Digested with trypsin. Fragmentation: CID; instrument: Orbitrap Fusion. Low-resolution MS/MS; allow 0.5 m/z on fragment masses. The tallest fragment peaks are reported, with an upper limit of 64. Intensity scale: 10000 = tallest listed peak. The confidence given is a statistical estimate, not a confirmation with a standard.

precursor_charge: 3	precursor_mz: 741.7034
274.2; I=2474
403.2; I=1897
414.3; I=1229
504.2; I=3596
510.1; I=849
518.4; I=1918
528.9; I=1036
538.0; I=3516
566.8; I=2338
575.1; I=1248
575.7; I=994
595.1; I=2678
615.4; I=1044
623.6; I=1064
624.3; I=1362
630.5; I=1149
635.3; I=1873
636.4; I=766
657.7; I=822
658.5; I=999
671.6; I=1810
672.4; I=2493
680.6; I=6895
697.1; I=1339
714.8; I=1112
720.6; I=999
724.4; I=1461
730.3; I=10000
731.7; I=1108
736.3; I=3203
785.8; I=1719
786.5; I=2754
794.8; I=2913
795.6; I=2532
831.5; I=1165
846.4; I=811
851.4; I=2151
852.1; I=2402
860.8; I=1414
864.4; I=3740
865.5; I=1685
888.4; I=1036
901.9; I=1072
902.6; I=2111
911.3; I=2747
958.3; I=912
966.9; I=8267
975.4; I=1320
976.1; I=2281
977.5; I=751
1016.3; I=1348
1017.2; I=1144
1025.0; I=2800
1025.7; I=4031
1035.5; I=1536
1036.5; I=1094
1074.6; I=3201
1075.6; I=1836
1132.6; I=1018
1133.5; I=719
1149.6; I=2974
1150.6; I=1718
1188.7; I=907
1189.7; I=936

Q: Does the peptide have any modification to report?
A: Yes, it bears a TMT 6/10/11-plex tag on the N-terminus and oxidation on M8.

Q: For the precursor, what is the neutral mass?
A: 2222.088 Da, obtained as 3 × (m/z − 1.00728).

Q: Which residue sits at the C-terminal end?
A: Arginine, i.e. R.

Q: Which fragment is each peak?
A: y2 +VR 274.2 | y3 +E 403.2 | y4 +T 504.2 | y5 +M 635.3 | y6 +T 736.3 | y7 +Q 864.4 | y8 +I 977.5 | y9 +P 1074.6 | y9++ 538.0 | y10 +N 1188.7 | y10++ 595.1 | y12++ +GM[+15.9949] 697.1 | b2 +[+229.1629]-AL 414.3 | b4 +SE 630.5 | b6 +NS 831.5 | b7 +G 888.4 | b8 +M[+15.9949] 1035.5 | b9 +N 1149.6 | b11++ +PI 680.6 | b13++ +QT 794.8 | b14++ +M 860.8 | b16++ +TE 975.4 | b17++ +V 1025.0 | y7-H2O 846.4 | b11-H2O++ 671.6 | b14-H2O++ 851.4 | b15-H2O++ 901.9 | y5 iso1 636.4 | y7 iso1 865.5 | b8 iso1 1036.5 | y9 iso1 1075.6 | b9 iso1 1150.6

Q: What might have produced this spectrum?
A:
1. [+229.1629]-ALSENSGM[+15.9949]NPIQTMTEVR - very high

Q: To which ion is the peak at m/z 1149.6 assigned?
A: The ion b9 gives the peak at m/z 1149.6; it corresponds to the first 9 residues (ALSENSGMN), charge 1+.

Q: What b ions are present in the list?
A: b2, b4, b6, b7, b8, b9, b11, b13, b14, b16 and b17.